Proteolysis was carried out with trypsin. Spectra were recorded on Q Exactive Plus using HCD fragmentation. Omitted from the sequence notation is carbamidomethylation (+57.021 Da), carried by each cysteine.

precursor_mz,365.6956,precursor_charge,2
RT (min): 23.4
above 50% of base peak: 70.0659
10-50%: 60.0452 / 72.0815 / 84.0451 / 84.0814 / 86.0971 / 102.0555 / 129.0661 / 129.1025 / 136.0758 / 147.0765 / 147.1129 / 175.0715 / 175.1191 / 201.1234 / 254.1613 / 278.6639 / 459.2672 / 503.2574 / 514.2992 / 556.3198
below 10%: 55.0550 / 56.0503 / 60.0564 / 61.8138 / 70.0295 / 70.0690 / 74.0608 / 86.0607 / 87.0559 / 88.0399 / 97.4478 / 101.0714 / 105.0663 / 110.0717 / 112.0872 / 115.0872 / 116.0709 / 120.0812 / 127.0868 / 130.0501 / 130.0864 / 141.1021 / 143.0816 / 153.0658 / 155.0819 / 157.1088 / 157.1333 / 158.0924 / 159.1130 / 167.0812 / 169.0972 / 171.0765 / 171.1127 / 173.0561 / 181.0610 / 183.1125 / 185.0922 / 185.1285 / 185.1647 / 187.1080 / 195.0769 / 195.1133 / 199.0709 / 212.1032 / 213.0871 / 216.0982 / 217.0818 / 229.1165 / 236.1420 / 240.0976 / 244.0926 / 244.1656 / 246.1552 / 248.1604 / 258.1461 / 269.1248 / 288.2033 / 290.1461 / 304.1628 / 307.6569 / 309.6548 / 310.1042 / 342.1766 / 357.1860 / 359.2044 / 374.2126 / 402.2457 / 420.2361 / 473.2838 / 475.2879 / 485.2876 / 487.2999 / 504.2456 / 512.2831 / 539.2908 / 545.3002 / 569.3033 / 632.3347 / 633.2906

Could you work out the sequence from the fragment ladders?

The precursor ion (m/z 365.6956, charge 2+) has a neutral mass of 729.377 Da.

In the y series, reading runs from the C-terminus and begins at water plus a proton (19.018):
y1 175.1191: +156.1013 = R
y2 288.2033: +113.0842 = L/I
y3 402.2457: +114.0424 = N
y4 459.2672: +57.0215 = G
y5 556.3198: +97.0526 = P
Subtract the last y ion from the whole peptide (MH+): 174.06 = a gap consistent with S + S

These steps get as far as <gap 174.06>PGNLR, leaving the gaps open. Leu and Ile weigh the same, so both are written L.

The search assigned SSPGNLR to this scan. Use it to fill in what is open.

The gap of 174.06 is SS, calculated 174.064.
Its calculated mass is 729.377 Da, and the precursor gives 729.377.

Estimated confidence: 95%
Assigned peaks: 60.05 (a1), 70.07 (P immonium), 86.10 (L/I immonium), 87.06 (N immonium), 112.09 (R-NH3 immonium), 127.09 (internal-PG-CO), 147.08 (a2), 155.08 (internal-PG), 157.11 (y1-H2O), 158.09 (y1-NH3), 167.08 (internal-SP-H2O), 175.07 (b2), 175.12 (y1), 185.09 (internal-SP), 269.12 (internal-PGN), 278.66 (y5²⁺), 288.20 (y2), 357.19 (precursor-NH3²⁺), 402.25 (y3), 459.27 (y4), 539.29 (y5-NH3), 556.32 (y5)